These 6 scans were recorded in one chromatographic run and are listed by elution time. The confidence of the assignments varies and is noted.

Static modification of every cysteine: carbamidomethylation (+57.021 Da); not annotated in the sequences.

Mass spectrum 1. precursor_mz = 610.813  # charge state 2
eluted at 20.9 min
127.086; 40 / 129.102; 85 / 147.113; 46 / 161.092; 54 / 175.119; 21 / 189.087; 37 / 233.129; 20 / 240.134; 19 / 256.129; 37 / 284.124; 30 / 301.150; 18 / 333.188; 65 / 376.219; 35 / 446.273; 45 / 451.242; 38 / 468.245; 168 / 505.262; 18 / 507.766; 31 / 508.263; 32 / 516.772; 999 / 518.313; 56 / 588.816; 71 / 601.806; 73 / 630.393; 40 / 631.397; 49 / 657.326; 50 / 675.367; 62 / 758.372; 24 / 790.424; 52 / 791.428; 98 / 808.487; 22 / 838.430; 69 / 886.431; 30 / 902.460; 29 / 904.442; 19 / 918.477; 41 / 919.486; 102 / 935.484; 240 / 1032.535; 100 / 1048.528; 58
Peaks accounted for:
- y1 +K, 147.113
- y3 +TQ, 376.219
- y4 +E, 505.262
- y6 +GL, 675.367
- y7 +Y, 838.430
- y8 +P, 935.484
- y8^2, 468.245
- y9 +P, 1032.535
- y9^2, 516.772
- b2 +TS, 189.087
- y1-H2O, 129.102
- y9-H2O^2, 507.766
- y9-NH3^2, 508.263
- a2, 161.092
- parent-H2O^2, 601.806
- int PPYGLE, 657.326
Peptide candidates: {"TSPPYGLETQK": "99%"}
Chemical formula: C54H85N13O19
Bond coverage: 7 of 10
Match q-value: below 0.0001
Order not shown by the fragments: T1-S2, G6-L7, T9-Q10

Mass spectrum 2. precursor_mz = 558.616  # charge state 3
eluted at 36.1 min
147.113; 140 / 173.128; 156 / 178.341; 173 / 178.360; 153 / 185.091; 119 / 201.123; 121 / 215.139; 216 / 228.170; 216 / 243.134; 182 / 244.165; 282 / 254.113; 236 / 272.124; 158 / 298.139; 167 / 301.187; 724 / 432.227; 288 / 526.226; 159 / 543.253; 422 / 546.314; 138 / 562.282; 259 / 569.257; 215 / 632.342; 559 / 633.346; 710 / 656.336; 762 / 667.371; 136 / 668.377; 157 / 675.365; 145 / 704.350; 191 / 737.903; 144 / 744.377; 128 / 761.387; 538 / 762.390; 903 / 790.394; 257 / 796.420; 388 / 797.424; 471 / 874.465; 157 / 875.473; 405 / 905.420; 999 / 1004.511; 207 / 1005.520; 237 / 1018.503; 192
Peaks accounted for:
- y1 +K, 147.113
- y2 +P, 244.165
- y5 +FYL, 667.371
- y6-NH3, 797.424
Peptide candidates: {"QTQGSGFGPFFYLPK": "60%"}

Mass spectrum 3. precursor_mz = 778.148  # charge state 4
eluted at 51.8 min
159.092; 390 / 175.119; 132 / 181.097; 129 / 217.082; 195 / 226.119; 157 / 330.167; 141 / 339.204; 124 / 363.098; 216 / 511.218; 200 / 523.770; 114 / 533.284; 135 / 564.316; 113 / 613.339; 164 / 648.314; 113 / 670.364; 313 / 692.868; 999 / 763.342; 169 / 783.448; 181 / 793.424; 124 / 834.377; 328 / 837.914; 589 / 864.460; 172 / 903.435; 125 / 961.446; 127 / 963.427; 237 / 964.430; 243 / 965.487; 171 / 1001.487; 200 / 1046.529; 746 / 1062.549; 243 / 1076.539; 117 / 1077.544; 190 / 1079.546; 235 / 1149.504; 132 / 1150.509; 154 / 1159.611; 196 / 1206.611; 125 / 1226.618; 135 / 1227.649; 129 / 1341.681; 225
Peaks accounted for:
- y1 +R, 175.119
- y5, 613.339
- y6 +G, 670.364
- y7 +I, 783.448
- b18^2, 1001.487
- b25^3, 903.435
- y11-NH3, 1206.611
- imm. W, 159.092
Peptide candidates: {"HLTQEANLQVGHLMWGADPEVIGPNNIR": "60%"}

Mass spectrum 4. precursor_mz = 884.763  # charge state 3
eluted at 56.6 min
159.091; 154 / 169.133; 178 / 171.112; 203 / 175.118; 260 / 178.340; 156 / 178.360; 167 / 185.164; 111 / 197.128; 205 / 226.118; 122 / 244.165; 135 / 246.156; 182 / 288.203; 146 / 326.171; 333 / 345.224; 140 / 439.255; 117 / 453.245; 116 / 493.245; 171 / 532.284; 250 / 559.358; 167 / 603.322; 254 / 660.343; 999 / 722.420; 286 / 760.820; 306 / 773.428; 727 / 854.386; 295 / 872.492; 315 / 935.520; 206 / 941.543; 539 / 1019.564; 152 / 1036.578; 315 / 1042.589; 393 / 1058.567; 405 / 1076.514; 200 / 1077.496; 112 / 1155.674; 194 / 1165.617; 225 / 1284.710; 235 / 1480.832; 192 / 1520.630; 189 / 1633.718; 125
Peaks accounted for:
- y1 +R, 175.118
- y6, 532.284
- y7 +A, 603.322
- y8 +G, 660.343
- y9 +I, 773.428
- y10 +V, 872.492
- y11 +F, 1019.564
- b2 +VA, 171.112
- b14, 1520.630
- b14^2, 760.820
- b15 +L, 1633.718
Peptide candidates: {"VAADEANATHYDFDLFVIGAGSGGVR": "90%"}
Chemical formula: C117H174N32O39
Bond coverage: 9 of 25
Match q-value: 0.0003
Order not shown by the fragments: V1-A2, A3-D14, G21-V25

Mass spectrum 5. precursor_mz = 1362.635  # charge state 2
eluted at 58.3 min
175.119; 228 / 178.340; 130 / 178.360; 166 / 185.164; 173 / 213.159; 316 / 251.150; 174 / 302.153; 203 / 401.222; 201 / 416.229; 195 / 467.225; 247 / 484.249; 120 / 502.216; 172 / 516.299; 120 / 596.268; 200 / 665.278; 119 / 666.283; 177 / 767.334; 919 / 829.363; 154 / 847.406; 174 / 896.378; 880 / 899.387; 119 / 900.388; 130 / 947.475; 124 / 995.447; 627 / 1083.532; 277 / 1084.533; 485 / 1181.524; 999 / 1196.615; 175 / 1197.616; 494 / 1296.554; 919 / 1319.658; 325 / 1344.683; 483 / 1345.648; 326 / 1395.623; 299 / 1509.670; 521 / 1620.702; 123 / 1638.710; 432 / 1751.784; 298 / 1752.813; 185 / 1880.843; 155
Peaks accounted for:
- y1 +R, 175.119
- y3 +YE, 467.225
- y4 +E, 596.268
- y6 +GN, 767.334
- y7 +E, 896.378
- y8 +V, 995.447
- y9 +W, 1181.524
- y10 +D, 1296.554
- y11 +V, 1395.623
- y12 +N, 1509.670
- y13 +E, 1638.710
- y14 +L, 1751.784
- y15 +E, 1880.843
- b2 +VL, 213.159
- b4 +MG, 401.222
- y13-H2O, 1620.702
- a2, 185.164
- int LMG, 302.153
Peptide candidates: {"VLMGLTNDELENVDWVEGNEYER": "99%"}
Chemical formula: C117H178N30O43S
Bond coverage: 15 of 22
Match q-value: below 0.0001
Order not shown by the fragments: V1-L2, M3-G4, L5-D8, G18-N19, Y21-E22

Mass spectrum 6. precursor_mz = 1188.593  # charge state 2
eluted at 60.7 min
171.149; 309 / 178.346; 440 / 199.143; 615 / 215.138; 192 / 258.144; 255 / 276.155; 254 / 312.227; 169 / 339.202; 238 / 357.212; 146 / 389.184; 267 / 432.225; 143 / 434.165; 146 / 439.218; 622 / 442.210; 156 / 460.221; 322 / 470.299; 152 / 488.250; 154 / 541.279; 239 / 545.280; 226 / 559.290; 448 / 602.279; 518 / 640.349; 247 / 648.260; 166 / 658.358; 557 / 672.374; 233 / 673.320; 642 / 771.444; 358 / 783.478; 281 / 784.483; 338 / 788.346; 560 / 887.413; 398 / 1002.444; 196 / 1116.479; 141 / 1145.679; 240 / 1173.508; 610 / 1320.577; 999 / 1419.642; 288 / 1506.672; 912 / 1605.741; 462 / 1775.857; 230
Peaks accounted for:
- y2 +EK, 276.155
- y3 +Y, 439.218
- y4 +Y, 602.279
- y5 +A, 673.320
- y6 +D, 788.346
- y7 +V, 887.413
- y8 +D, 1002.444
- y9 +N, 1116.479
- y10 +G, 1173.508
- y11 +F, 1320.577
- y12 +V, 1419.642
- y13 +S, 1506.672
- y14 +V, 1605.741
- y16 +GL, 1775.857
- b2 +VV, 199.143
- b3 +I, 312.227
- b5 +TG, 470.299
- b7 +MG, 658.358
- b8 +L, 771.444
- y2-H2O, 258.144
- b7-H2O, 640.349
- a2, 171.149
- int IT, 215.138
- int GLVS, 357.212
- int FGND, 434.165
Peptide candidates: {"VVITGMGLVSVFGNDVDAYYEK": "99%"}
Chemical formula: C108H166N24O34S
Bond coverage: 18 of 21
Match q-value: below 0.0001
Order not shown by the fragments: T4-G5, E21-K22

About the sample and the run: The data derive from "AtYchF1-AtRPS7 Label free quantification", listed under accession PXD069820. Organism(s): Arabidopsis thaliana. Recorded for this sample: material: whole seedlings; time: 11 days old. Proteins were cut into peptides with trypsin. Precursors were fragmented using HCD; instrument: Orbitrap Fusion Lumos.